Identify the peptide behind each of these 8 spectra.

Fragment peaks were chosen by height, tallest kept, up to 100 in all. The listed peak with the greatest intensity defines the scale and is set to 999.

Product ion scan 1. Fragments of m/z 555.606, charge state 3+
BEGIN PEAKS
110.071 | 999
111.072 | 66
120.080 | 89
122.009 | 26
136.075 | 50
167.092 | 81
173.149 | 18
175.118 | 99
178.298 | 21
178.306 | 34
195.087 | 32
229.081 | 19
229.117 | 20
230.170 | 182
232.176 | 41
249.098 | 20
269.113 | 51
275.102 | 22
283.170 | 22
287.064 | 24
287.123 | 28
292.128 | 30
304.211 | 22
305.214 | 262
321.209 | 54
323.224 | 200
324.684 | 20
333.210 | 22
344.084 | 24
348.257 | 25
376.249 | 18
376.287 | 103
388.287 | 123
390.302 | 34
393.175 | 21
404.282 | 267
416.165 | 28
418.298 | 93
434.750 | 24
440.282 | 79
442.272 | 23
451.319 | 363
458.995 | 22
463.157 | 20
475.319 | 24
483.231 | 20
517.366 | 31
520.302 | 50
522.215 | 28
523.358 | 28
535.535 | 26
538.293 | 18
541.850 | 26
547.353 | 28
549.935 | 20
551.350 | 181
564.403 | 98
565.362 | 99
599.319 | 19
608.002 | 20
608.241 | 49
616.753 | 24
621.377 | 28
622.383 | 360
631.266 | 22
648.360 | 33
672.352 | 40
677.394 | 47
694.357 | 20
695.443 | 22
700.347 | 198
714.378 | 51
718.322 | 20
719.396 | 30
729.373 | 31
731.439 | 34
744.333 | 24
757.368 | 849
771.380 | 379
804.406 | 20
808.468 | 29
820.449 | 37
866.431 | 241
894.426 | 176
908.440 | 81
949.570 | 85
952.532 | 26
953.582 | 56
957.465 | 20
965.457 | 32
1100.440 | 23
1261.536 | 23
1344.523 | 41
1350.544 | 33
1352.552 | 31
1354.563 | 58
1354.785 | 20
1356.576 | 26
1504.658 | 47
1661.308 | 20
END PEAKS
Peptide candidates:
  [+304.2071]-VFC[+45.9877]GHC[+45.9877]GNK[+304.2071] - highly likely, 90%
Protein match: RNA-binding protein NOB1 (Nob1, Q8BW10)
Protein positions: 274-282
Organism: Mus musculus
Neutral mass: 1663.796 Da
Fragment assignments: H immonium (110.071) | F immonium (120.080) | internal-GH-CO (167.092) | internal-GH (195.087) | internal-HC[+45.9877] (287.064) | whole tag (305.214) | internal-C[+45.9877]GH (344.084) | a1 (376.287) | b1 (404.282) | y1 (451.319) | y6^2 (483.231) | b6^2 (522.215) | a2 (523.358) | y2-H2O (547.353) | prec-NH3^3 (549.935) | b2 (551.350) | y2 (565.362) | y3 (622.383) | y8^2 (631.266) | a3 (672.352) | b3 (700.347) | a4 (729.373) | b4 (757.368) | y4 (771.380) | a5 (866.431) | b5 (894.426) | y5 (908.440) | y6 (965.457) | b7 (1100.440)

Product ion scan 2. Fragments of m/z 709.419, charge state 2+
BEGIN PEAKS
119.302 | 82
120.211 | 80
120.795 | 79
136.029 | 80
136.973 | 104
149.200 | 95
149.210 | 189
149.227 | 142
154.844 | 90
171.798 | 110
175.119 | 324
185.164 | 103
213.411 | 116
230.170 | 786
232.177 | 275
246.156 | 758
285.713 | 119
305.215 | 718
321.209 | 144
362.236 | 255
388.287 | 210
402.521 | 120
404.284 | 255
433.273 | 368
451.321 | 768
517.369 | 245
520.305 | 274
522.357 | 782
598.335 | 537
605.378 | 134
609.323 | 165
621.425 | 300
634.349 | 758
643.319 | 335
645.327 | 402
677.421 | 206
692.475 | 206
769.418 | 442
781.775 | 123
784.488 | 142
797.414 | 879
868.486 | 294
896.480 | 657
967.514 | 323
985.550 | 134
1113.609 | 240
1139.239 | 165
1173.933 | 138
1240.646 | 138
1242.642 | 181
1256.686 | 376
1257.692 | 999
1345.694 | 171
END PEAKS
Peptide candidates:
  (tmtpro)-GASNYVAK(tmtpro) - almost certain, 99%
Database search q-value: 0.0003
Protein match: Eukaryotic elongation factor 2 kinase (Eef2k, O08796)
Protein positions: 162-169
Organism: Mus musculus
Neutral mass: 1416.823 Da
Fragment assignments: whole tag (305.215) | b1 (362.236) | b2 (433.273) | y1 (451.321) | b3 (520.305) | y2 (522.357) | y3 (621.425) | b4 (634.349) | a5 (769.418) | y4 (784.488) | b5 (797.414) | a6 (868.486) | b6 (896.480) | b7 (967.514)

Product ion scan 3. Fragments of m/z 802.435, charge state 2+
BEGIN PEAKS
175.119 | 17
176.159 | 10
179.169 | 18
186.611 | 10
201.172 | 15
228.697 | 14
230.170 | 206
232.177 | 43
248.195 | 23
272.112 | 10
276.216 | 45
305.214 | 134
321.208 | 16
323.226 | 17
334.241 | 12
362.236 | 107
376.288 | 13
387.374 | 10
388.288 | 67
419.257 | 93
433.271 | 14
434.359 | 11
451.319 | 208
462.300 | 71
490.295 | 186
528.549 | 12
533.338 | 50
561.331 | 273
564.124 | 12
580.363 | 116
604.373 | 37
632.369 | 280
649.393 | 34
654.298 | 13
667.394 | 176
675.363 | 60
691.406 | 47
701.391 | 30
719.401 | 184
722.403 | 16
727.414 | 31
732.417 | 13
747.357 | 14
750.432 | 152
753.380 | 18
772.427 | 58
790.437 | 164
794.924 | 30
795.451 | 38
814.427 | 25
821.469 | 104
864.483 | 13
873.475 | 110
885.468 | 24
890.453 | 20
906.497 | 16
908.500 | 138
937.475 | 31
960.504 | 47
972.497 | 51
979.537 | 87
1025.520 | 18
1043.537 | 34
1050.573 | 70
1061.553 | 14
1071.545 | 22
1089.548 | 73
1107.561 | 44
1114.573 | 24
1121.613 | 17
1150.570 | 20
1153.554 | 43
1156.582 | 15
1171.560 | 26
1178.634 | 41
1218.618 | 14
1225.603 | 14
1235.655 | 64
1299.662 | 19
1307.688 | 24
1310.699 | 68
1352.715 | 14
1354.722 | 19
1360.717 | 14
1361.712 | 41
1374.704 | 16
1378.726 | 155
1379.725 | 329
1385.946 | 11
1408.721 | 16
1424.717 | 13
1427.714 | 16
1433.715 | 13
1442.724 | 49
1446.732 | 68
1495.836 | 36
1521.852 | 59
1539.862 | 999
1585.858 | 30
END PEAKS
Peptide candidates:
  (tmtpro)-GGAAASAM(ox)SEK(tmtpro) - almost certain, 99%
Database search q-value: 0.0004
Protein match: VPS35 endosomal protein-sorting factor-like (Vps35l, Q8BWQ6)
Protein positions: 147-157
Organism: Mus musculus
Neutral mass: 1602.855 Da
Fragment assignments: whole tag (305.214) | a1 (334.241) | b1 (362.236) | b2 (419.257) | y1 (451.319) | a3 (462.300) | b3 (490.295) | a4 (533.338) | b4 (561.331) | y2 (580.363) | a5 (604.373) | b5 (632.369) | y3 (667.394) | a6 (691.406) | b6-H2O (701.391) | b6 (719.401) | y4-CH4SO (750.432) | b7-H2O (772.427) | b7 (790.437) | y4 (814.427) | y5-CH4SO (821.469) | b8-CH4SO (873.475) | y5 (885.468) | y6-CH4SO (908.500) | b8 (937.475) | b9-CH4SO (960.504) | y6 (972.497) | y7-CH4SO (979.537) | y7-H2O (1025.520) | y7 (1043.537) | y8-CH4SO (1050.573) | b10-CH4SO (1089.548) | y8 (1114.573) | y9-CH4SO (1121.613) | b10 (1153.554) | y10-CH4SO (1178.634) | y10-NH3 (1225.603)

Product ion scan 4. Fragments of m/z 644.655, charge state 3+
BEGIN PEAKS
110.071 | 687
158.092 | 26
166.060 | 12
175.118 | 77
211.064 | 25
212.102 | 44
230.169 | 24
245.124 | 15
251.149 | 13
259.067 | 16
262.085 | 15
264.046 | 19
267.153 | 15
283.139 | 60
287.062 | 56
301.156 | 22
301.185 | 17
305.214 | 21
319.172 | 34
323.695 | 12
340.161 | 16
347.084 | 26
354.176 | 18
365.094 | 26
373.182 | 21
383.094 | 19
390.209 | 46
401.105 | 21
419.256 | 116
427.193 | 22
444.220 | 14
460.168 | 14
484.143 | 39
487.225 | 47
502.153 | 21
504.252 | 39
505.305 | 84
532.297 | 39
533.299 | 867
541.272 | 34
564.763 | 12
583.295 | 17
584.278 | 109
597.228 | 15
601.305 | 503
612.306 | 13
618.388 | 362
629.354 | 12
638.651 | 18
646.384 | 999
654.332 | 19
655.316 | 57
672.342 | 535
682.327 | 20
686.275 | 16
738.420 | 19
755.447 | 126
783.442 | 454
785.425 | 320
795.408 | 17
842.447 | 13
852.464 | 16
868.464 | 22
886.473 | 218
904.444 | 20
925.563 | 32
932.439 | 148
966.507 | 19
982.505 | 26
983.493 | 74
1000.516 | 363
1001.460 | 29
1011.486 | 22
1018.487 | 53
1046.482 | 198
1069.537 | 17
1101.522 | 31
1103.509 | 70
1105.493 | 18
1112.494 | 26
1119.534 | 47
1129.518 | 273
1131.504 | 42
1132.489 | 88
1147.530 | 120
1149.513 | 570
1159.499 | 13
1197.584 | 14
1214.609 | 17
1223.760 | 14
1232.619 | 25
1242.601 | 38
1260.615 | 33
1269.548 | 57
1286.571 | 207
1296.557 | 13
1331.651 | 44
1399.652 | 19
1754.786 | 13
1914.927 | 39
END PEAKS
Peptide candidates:
  [+304.2071]-NNIHC[+45.9877]NTIAPNAGSR - highly likely, 90%
Protein match: Peroxisomal multifunctional enzyme type 2 (Hsd17b4, P51660)
Protein positions: 185-199
Organism: Mus musculus
Neutral mass: 1930.943 Da
Fragment assignments: H immonium (110.071) | y1-NH3 (158.092) | y1 (175.118) | internal-PN (212.102) | y2-NH3 (245.124) | internal-IH (251.149) | internal-HC[+45.9877]-CO (259.067) | internal-C[+45.9877]N (264.046) | internal-APN (283.139) | internal-HC[+45.9877] (287.062) | y6^2 (301.156) | whole tag (305.214) | y3 (319.172) | internal-PNAG (340.161) | internal-C[+45.9877]NT-H2O (347.084) | internal-APNA (354.176) | internal-C[+45.9877]NT (365.094) | y4-NH3 (373.182) | y4 (390.209) | internal-HC[+45.9877]N (401.105) | b1 (419.256) | internal-PNAGS (427.193) | y5-NH3 (487.225) | internal-HC[+45.9877]NT (502.153) | y5 (504.252) | a2 (505.305) | b2 (533.299) | y6-H2O (583.295) | y6-NH3 (584.278) | y6 (601.305) | a3 (618.388) | b3-NH3 (629.354) | prec-H2O^3 (638.651) | b3 (646.384) | y7-H2O (654.332) | y7-NH3 (655.316) | y7 (672.342) | a4 (755.447) | b4 (783.442) | y8 (785.425) | y9-H2O (868.464) | y9 (886.473) | a5 (904.444) | b5 (932.439) | y10-H2O (982.505) | y10-NH3 (983.493) | y10 (1000.516) | a6 (1018.487) | b6 (1046.482) | a7 (1119.534) | b7-H2O (1129.518) | y11-H2O (1131.504) | y11-NH3 (1132.489) | b7 (1147.530) | y11 (1149.513) | a8 (1232.619) | b8-H2O (1242.601) | b8 (1260.615) | y12-NH3 (1269.548) | y12 (1286.571) | b9 (1331.651) | y13 (1399.652)

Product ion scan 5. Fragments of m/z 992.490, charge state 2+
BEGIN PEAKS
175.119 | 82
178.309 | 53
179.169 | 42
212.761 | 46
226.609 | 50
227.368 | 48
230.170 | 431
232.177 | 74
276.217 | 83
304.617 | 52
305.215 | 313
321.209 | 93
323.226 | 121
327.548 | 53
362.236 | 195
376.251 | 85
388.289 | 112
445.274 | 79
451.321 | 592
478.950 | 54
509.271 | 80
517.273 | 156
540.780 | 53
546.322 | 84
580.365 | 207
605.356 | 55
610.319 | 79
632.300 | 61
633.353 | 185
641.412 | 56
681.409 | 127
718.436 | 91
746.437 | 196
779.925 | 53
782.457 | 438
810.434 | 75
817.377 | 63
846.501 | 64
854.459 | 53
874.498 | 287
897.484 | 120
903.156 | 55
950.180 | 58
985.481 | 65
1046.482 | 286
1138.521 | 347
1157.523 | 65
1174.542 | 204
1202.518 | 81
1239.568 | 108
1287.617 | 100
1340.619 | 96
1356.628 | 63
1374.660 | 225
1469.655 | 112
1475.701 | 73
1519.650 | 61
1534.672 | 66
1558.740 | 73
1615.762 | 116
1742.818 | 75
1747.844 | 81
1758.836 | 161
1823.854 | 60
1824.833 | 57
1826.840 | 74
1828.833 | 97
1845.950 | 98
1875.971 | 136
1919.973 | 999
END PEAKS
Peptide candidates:
  [+304.2071]-GM[+15.9949]TSLQC[+45.9877]DTTEK[+304.2071] - highly likely, 90%
Protein match: DCN1-like protein 4 (Dcun1d4, Q8CCA0)
Protein positions: 164-175
Organism: Mus musculus
Neutral mass: 1982.965 Da
Fragment assignments: whole tag (305.215) | b1 (362.236) | b2-CH4SO (445.274) | y1 (451.321) | b2 (509.271) | b3-CH4SO (546.322) | y2 (580.365) | b3 (610.319) | b4-CH4SO (633.353) | y3 (681.409) | b5-CH4SO (746.437) | y4 (782.457) | b5 (810.434) | b6-CH4SO (874.498) | y5 (897.484) | y6 (1046.482) | b8-CH4SO (1138.521) | y7-NH3 (1157.523) | y7 (1174.542) | b8 (1202.518) | b9-CH4SO (1239.568) | y8 (1287.617) | b10-CH4SO (1340.619) | y9 (1374.660) | b11-CH4SO (1469.655) | y10 (1475.701) | y11-CH4SO (1558.740)

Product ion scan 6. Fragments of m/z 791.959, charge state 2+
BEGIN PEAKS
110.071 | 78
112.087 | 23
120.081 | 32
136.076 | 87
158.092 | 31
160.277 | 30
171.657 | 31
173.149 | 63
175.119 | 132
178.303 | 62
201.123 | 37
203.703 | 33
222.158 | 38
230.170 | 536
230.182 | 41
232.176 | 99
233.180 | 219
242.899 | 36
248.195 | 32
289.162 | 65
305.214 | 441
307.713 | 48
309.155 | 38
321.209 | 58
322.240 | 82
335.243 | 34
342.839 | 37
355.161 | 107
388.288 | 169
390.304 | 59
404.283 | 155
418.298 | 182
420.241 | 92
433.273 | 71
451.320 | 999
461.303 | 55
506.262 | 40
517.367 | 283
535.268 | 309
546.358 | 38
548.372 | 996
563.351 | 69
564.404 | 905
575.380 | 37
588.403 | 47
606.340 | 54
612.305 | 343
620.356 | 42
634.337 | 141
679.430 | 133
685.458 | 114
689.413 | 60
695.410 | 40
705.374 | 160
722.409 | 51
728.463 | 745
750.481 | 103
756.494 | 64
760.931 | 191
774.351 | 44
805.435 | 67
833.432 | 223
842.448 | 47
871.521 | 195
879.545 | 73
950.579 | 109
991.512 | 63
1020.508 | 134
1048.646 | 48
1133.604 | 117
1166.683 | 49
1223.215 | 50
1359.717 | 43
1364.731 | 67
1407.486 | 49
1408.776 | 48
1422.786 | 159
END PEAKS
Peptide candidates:
  (tmtpro)-DDVAQWLK(tmtpro) - almost certain, 99%
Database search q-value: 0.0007
Protein match: Transcription factor ETV6 (Etv6, P97360)
Protein positions: 65-72
Organism: Mus musculus
Neutral mass: 1581.903 Da
Fragment assignments: whole tag (305.214) | b1 (420.241) | y1 (451.320) | b2 (535.268) | y2 (564.404) | a3 (606.340) | b3 (634.337) | b4 (705.374) | y3 (750.481) | a5 (805.435) | b5 (833.432) | y6 (1048.646)

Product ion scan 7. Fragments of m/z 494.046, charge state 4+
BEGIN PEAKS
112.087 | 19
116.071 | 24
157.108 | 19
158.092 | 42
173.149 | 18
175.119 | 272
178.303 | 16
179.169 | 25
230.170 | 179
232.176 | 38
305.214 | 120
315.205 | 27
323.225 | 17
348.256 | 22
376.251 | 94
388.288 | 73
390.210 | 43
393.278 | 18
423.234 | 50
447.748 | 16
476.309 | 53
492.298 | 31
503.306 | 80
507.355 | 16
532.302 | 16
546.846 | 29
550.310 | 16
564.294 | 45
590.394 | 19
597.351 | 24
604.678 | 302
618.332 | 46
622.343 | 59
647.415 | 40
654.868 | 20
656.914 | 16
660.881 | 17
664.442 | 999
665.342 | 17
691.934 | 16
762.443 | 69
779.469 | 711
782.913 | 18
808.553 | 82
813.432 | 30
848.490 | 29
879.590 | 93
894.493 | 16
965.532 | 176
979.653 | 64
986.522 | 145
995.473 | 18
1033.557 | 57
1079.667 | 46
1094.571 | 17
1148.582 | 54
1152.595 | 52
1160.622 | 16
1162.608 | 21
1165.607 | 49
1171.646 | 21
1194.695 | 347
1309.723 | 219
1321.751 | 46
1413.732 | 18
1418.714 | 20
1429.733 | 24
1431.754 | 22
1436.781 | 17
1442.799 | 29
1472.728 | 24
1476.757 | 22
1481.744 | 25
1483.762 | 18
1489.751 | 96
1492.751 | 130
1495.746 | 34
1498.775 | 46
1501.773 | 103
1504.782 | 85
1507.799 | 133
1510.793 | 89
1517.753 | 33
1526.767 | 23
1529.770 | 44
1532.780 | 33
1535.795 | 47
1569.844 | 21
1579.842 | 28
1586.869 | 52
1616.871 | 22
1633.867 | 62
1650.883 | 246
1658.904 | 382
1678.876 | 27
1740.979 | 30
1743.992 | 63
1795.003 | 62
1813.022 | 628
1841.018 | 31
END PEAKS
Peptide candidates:
  (tmtpro)-AK(tmtpro)AEADDGK(tmtpro)R - almost certain, 99%
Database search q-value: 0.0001
Protein match: CD2-associated protein (Cd2ap, Q9JLQ0)
Protein positions: 569-578
Organism: Mus musculus
Neutral mass: 1972.155 Da
Fragment assignments: R-NH3 immonium (112.087) | y1-H2O (157.108) | y1-NH3 (158.092) | y1 (175.119) | whole tag (305.214) | a1 (348.256) | b1 (376.251) | y5^2 (447.748) | y2-NH3 (590.394) | y3-NH3 (647.415) | y3 (664.442) | y4-NH3 (762.443) | y4 (779.469) | b2 (808.553) | b3 (879.590) | y5 (894.493) | y6 (965.532) | b5 (1079.667) | y7 (1094.571) | y8-NH3 (1148.582) | y8 (1165.607) | b6 (1194.695) | b7 (1309.723)

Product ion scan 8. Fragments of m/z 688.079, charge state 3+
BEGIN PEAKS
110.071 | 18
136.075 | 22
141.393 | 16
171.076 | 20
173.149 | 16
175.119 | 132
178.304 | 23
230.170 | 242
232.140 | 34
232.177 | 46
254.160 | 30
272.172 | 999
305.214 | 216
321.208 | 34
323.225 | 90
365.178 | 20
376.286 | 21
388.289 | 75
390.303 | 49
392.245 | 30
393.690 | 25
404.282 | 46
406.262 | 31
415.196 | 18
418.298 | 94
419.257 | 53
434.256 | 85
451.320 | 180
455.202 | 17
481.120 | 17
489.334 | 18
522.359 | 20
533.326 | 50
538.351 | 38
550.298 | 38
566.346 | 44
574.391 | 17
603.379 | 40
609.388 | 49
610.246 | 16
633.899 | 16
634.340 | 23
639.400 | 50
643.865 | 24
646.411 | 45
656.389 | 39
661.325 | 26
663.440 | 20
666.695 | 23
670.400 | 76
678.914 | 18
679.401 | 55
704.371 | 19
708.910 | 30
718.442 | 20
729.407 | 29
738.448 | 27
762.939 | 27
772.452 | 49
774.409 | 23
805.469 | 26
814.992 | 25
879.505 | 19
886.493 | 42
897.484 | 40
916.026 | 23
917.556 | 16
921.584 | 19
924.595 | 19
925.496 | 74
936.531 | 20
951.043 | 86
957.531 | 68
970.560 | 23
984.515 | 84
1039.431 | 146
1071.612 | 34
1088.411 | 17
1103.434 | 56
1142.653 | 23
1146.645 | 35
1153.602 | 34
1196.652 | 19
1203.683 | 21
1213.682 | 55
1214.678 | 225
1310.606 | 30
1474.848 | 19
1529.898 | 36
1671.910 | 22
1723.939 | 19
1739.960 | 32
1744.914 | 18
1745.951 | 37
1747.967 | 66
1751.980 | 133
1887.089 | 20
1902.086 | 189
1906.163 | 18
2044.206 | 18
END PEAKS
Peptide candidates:
  (tmtpro)-EVLK(tmtpro)SEETSK(tmtpro) - highly likely, 90%
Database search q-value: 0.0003
Protein match: Ubiquitin-conjugating enzyme E2 K (Ube2k, P61087)
Protein positions: 15-24
Organism: Mus musculus
Neutral mass: 2061.215 Da
Fragment assignments: whole tag (305.214) | a1 (406.262) | b1 (434.256) | y1 (451.320) | b2 (533.326) | y2 (538.351) | y3 (639.400) | b3 (646.411) | y7^2 (708.910) | b8^2 (762.939) | y9^2 (814.992) | y5 (897.484) | y6 (984.515) | y8 (1529.898)

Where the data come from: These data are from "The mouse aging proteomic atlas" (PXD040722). The sample derives from Mus musculus. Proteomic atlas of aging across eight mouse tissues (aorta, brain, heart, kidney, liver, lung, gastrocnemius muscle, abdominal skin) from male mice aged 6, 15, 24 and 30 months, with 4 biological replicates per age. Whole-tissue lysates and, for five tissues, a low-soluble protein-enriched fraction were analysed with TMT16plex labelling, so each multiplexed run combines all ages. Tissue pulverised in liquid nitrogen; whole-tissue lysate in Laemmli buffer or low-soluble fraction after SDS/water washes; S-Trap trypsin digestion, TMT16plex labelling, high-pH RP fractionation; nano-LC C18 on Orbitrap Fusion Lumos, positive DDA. The sample was digested using trypsin. Instrument: Orbitrap Fusion Lumos.